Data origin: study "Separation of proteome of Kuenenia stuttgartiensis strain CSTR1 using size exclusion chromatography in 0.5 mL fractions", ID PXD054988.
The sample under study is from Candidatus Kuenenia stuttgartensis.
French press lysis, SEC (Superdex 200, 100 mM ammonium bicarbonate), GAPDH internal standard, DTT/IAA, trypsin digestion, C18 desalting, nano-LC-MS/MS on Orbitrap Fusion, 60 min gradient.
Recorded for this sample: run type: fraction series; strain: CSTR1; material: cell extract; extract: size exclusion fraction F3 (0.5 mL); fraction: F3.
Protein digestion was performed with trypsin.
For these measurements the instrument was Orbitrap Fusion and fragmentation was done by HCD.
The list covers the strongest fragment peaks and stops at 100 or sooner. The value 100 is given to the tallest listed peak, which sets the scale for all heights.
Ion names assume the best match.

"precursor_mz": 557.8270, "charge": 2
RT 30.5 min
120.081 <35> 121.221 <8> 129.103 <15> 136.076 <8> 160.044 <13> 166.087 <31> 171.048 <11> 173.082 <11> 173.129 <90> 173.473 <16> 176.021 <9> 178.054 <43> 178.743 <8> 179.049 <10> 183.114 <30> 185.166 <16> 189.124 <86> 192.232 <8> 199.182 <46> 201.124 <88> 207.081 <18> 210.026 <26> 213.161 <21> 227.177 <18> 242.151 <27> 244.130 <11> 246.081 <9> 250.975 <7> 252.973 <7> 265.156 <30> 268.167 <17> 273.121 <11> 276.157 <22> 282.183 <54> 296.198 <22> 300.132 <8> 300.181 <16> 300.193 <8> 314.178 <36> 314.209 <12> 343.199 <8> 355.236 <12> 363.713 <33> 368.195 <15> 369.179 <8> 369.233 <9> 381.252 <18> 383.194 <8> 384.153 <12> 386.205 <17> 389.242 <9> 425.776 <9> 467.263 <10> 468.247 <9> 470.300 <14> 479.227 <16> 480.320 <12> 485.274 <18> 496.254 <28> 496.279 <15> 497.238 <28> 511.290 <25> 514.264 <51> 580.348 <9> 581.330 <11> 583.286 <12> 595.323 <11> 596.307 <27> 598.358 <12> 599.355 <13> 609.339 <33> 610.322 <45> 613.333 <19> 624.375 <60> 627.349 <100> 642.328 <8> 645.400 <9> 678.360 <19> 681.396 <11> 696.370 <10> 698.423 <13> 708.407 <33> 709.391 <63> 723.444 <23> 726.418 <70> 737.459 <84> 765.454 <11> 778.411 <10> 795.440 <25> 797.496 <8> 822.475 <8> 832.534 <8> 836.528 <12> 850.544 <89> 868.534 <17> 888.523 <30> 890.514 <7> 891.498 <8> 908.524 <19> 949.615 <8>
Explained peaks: {"y2 +LG": 189.124, "y3 +S": 276.157, "y4 +L": 389.242, "b2 +IQ": 242.151, "b5 +GNT": 514.264, "b6 +L": 627.349, "b7 +V": 726.418, "y5-H2O": 470.300, "b5-H2O": 496.254, "b5-NH3": 497.238, "b6-H2O": 609.339, "b6-NH3": 610.322, "b7-H2O": 708.407, "b7-NH3": 709.391, "b8-NH3": 822.475, "b9-H2O": 908.524, "a6": 599.355, "a7": 698.423, "internal GNT": 273.121, "internal VLS-H2O": 282.183, "internal TLV-H2O": 296.198, "internal QGN": 300.132, "internal VLS": 300.193, "internal TLV": 314.209, "internal GNTL": 386.205}
Peptide: IQGNTLVLSLG
Assignment confidence: 0.98
Other contenders: none
Mods: none | Calculated mass: 1113.6394 Da | Error: +0.1 ppm | Intensity explained: 35% | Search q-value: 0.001 | Species: Kuenenia stuttgartiensis | Observed mass: 1113.639 Da | Peptide ends: one end was not made by the enzyme | Residues whose order the peaks leave open: I1-Q2, G3-T5, L10-G11